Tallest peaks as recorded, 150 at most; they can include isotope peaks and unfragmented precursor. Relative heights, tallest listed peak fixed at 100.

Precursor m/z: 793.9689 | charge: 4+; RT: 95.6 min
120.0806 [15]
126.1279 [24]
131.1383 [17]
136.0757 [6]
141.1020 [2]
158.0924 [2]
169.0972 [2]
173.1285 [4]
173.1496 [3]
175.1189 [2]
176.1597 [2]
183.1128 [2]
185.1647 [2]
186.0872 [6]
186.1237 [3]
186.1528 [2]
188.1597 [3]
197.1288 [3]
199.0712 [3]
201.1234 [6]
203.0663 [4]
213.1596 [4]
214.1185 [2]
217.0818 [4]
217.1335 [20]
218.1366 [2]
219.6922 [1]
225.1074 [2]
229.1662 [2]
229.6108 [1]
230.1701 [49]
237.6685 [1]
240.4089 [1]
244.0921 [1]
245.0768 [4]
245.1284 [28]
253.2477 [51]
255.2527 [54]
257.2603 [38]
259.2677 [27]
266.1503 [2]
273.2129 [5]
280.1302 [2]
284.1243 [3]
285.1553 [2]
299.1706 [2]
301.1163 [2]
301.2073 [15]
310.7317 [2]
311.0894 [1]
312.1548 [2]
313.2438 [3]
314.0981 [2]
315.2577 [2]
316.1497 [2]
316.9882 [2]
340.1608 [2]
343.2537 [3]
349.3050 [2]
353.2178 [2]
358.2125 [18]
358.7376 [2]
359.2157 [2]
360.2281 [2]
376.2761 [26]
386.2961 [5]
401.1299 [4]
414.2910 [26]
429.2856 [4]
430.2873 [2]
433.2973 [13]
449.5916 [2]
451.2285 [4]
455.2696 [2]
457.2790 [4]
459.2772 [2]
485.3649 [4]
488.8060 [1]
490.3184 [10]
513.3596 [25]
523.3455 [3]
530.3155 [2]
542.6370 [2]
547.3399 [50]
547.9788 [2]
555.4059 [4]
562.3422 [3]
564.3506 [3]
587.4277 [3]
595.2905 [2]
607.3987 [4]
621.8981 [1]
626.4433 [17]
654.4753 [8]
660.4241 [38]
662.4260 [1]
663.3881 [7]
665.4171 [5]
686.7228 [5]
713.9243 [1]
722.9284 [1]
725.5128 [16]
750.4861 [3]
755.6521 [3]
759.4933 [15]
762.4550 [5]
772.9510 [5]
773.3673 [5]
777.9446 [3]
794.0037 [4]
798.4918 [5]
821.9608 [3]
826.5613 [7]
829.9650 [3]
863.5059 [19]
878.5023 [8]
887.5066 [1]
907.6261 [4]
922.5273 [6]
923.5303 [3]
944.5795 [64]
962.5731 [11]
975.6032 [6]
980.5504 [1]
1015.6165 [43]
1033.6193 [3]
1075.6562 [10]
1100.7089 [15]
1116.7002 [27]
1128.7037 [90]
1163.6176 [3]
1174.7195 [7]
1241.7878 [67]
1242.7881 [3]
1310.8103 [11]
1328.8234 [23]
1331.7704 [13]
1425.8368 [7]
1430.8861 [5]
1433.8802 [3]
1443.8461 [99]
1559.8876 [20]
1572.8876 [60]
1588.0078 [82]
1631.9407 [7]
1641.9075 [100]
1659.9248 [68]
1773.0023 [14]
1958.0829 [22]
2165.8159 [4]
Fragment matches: 120.08 Imm-F, 126.13 reporter, 131.14 reporter, 158.09 internal-AN-CO, 173.13 internal-LS-CO, 183.11 internal-LS-H2O, 185.16 internal-LV-CO, 186.09 internal-AN, 186.12 internal-NV-CO, 197.13 internal-VP, 199.07 internal-ES-H2O, 201.12 internal-LS, 203.07 internal-SD, 213.16 internal-LV, 214.12 internal-NV, 217.08 internal-ES, 217.13 internal-PF-CO, 218.14 internal-PF-CO 13C, 230.17 cleaved tag, 245.08 internal-DE, 245.13 internal-PF, 285.16 internal-ANV, 299.17 internal-LAN, 316.15 internal-LSD, 358.21 internal-PFL, 358.74 b(2)^2, 359.22 internal-PFL 13C, 360.23 internal-FLV, 376.28 y(1), 457.28 internal-VPFL, 490.32 y(2), 530.32 y(3)-NH3, 547.34 y(3), 587.43 b(1), 660.42 y(4), 759.49 y(5), 777.94 b(10)-H2O^2, 922.53 b(13)^2, 944.58 b(4), 1015.62 b(5), 1100.71 a(6), 1116.70 y(8), 1128.70 b(6), 1241.79 b(7), 1242.79 b(7) 13C, 1310.81 b(8)-H2O, 1328.82 b(8), 1425.84 b(9)-H2O, 1443.85 b(9), 1572.89 b(10), 1641.91 b(11)-H2O, 1659.92 b(11), 1773.00 b(12), 1958.08 b(14)
Ranking: {"[TMT6plex]-K[TMT6plex]ELDALLSDESLANVPFLVLGNK[TMT6plex]": 0.99}
Monoisotopic mass: 3171.8364 Da
Precursor error: +3.2 ppm
Matched intensity: 62%
Cleavages seen: 19 of 22
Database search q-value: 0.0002
Source protein: small monomeric GTPase (KIW84_030634, A0A9D4XNF1)
Taxon: Pisum sativum
Precursor neutral mass: 3171.846 Da
Order not shown by the fragments: L3-D4, P16-L18

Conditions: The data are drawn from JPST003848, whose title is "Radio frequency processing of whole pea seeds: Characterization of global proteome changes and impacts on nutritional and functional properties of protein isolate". This one is from Lathyrus oleraceus subsp. oleraceus. Recorded for this sample: material: seed protein isolate. Protease for the digest: trypsin. Acquired on Q Exactive.